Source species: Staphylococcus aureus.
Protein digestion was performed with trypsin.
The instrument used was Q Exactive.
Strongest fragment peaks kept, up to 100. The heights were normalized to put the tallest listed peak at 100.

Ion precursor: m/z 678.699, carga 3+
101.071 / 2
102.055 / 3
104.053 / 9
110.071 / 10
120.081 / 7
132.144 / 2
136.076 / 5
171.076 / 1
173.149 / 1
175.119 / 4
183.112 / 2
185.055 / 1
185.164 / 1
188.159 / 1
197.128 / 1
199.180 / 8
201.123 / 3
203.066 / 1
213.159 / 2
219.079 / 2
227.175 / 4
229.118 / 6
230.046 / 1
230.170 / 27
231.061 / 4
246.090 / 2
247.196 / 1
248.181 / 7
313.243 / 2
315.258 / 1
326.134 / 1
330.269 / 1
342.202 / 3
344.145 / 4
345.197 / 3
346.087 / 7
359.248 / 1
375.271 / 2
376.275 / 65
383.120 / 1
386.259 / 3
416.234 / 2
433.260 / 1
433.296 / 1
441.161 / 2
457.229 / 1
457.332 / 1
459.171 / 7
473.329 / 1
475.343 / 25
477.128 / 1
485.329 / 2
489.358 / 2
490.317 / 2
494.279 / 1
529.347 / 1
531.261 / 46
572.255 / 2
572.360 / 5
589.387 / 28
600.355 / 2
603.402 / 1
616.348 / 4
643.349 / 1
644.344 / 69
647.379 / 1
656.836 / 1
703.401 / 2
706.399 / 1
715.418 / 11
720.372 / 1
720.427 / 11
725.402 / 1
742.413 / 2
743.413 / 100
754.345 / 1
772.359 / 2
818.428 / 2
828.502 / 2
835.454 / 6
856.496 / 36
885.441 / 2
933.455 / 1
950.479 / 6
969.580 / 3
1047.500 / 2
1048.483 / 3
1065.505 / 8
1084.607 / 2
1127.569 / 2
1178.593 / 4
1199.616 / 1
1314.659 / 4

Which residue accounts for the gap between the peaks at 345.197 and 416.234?
The gap equals 71.037 and corresponds to alanine (A), which has a residue mass of 71.037.

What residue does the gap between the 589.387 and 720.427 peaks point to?
That is a gap of 131.040, so it matches methionine (M) (residue mass 131.040).

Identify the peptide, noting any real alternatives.
[TMT6plex]-DADLVILDDDMNVK[TMT6plex] [0.99]

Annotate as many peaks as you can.
104.053 (Imm-M); 185.164 (int LV-CO); 199.180 (int IL-CO); 201.123 (int DL-CO); 203.066 (int DD-CO); 213.159 (int LV); 227.175 (int IL); 229.118 (int DL); 230.170 (intact tag); 231.061 (int DD); 246.090 (int MN); 342.202 (int ILD); 344.145 (int LDD); 345.197 (b1); 346.087 (int DDD); 359.248 (y1-NH3); 376.275 (y1); 416.234 (b2); 457.229 (int ILDD); 457.332 (y2-H2O); 459.171 (int LDDD); 475.343 (y2); 477.128 (int DDDM); 531.261 (b3); 572.360 (y3-NH3); 589.387 (y3); 616.348 (a4); 644.344 (b4); 703.401 (y4-NH3); 715.418 (a5); 720.427 (y4); 725.402 (b5-H2O); 743.413 (b5); 818.428 (y5-NH3); 828.502 (a6); 835.454 (y5); 856.496 (b6); 933.455 (y6-NH3); 950.479 (y6); 969.580 (b7); 1047.500 (y7-H2O); 1048.483 (y7-NH3); 1065.505 (y7); 1084.607 (b8); 1178.593 (y8); 1314.659 (b10)

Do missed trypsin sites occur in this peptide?
There are none.

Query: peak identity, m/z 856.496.
m/z 856.496 is assigned as b6, that is, the first 6 residues (DADLVI), charge 1+.

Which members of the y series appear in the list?
y1, y2, y3, y4, y5, y6, y7 and y8.